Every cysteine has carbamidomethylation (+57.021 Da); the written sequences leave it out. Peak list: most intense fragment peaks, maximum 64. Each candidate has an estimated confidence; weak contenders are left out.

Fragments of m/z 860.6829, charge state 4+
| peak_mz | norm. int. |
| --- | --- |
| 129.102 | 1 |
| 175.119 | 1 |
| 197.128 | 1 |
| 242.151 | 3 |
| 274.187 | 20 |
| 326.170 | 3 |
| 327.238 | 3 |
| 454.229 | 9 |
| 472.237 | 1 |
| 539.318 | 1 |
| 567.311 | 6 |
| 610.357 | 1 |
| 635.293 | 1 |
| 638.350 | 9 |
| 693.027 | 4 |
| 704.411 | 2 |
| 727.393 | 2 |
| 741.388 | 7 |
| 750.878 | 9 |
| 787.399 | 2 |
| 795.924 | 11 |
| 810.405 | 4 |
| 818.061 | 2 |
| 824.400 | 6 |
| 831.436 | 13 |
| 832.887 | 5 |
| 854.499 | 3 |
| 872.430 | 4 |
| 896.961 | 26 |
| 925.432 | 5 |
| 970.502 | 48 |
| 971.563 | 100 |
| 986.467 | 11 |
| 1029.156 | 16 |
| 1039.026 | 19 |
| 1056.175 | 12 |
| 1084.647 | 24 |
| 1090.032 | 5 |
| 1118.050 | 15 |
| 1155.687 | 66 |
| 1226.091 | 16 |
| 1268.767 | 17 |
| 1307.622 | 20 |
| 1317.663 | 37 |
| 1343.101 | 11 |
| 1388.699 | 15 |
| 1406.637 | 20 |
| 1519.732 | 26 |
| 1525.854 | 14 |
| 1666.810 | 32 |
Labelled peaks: y(1) +R = 175.12 | y(2) +V = 274.19 | y(12)(2+) = 795.92 | y(13)(2+) +A = 831.44 | y(14)(2+) +M = 896.96 | y(15)(2+) +F = 970.50 | y(16)(2+) +H = 1039.03 | y(16)(3+) = 693.03 | y(18)(2+) +GT = 1118.05 | y(20)(2+) +SE = 1226.09 | y(21)(2+) +Y = 1307.62 | y(24)(3+) +DEV = 986.47 | y(25)(3+) +K = 1029.16 | b(3) +LAG = 242.15 | b(7) = 727.39 | b(14)(2+) = 750.88 | b(15)(2+) +F = 824.40 | b(17)(2+) +MA = 925.43 | b(27)(3+) = 1056.18 | y(12)-17(2+) = 787.40 | int. KDEV = 472.24
Call: LAGIKDEVYSEGTHFMAPWFERPIIYDVR - firm
Elemental formula: C160H235N39O44S; Monoisotopic mass: 3438.7071 Da; Mass error: -1.3 ppm; Intensity explained: 38%; Cleavages seen: 14 of 28; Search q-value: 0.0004; Order not shown by the fragments: L1-G3, D6-E7, S10-E11, G12-T13, P18-D27

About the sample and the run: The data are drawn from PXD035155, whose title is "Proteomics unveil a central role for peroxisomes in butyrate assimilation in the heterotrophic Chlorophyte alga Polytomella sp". In terms of species, the sample is from Polytomella sp. SAG 198.80. Protein digestion was performed with trypsin. Acquired on Q Exactive HF.